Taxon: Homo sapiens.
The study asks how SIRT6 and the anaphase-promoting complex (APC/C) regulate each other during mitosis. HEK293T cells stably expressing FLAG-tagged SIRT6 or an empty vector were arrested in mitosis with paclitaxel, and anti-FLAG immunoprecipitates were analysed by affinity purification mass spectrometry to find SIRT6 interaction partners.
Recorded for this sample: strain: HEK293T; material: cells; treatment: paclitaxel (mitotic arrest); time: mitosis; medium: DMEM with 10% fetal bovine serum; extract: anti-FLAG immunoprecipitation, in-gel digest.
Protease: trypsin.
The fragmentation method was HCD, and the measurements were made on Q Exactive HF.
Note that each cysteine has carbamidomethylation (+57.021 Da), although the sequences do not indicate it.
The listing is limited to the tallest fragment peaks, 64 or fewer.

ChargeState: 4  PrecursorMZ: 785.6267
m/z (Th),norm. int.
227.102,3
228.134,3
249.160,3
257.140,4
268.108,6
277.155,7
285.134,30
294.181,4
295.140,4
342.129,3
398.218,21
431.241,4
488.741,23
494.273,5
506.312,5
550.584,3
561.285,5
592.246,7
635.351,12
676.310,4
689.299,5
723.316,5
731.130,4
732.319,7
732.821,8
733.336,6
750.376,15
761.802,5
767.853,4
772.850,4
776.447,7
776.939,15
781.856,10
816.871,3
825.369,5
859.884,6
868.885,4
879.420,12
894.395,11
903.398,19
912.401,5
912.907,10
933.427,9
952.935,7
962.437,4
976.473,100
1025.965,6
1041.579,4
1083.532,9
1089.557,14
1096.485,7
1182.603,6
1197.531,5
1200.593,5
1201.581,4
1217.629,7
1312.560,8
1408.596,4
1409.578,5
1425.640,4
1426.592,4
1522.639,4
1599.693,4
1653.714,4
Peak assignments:
ion	m/z
y4	506.312
y5 +E	635.351
y6 +D	750.376
y7 +E	879.420
y8 +P	976.473
y8^2	488.741
y9 +L	1089.557
y10 +Q	1217.629
b2 +FH	285.134
b3 +I	398.218
b4 +Y	561.285
b5 +N[Deamidated]	676.310
b6 +G	733.336
b12^2	732.319
b13^2 +V	781.856
b14^2 +S	825.369
b14^3	550.584
b15^2 +S	868.885
b16^2 +S	912.401
b18^2 +VQ	1025.965
y10-NH3	1200.593
b12-H2O^2	723.316
b13-H2O^2	772.850
b15-H2O^2	859.884
b16-H2O^2	903.398
b17-H2O^2	952.935
a2	257.140
int. PE	227.102
int. VQ	228.134
int. IY-CO	249.160
int. IY	277.155
int. PED	342.129
b12^2 iso1	732.821
b16^2 iso1	912.907
Likeliest peptide: FHIYN[Deamidated]GTRPCESVSSSVQLPEDELFAR
Confidence: 0.98
Theoretical neutral mass: 3138.4717 Da; Matched intensity: 70%; Cleavages seen: 17 of 26; Protein: Ubiquitin carboxyl-terminal hydrolase 9X (USP9X, Q93008); Location: 184-210; Taxon: Homo sapiens; Order not fixed by the main ion series: F1-H2, T7-S12, L24-R27